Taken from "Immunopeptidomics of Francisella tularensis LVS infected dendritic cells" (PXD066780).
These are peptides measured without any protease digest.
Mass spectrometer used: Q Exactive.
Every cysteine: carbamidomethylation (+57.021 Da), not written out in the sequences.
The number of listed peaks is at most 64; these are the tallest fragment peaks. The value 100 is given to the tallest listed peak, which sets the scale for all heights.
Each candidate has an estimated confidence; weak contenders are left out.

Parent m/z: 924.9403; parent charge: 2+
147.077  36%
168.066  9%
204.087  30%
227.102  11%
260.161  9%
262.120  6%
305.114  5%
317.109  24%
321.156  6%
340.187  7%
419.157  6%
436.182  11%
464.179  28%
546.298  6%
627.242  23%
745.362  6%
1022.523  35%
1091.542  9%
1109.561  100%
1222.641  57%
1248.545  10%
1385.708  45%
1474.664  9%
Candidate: DSGGFYISPRSTFSSLQ, very likely
Molecular formula: C82H121N21O28; Precursor error: -1.6 ppm; Backbone bonds with an ion: 7 of 16; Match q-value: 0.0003; Protein: Tyrosine-protein kinase HCK (Hck, P08103); Species: Mus musculus
Identified fragments:
ion	m/z
y1	147.077
y2	260.161
int. GGF	262.120
b4	317.109
a5	436.182
b5	464.179
b6	627.242
y9	1022.523
y10-H2O	1091.542
y10	1109.561
y11	1222.641
y12	1385.708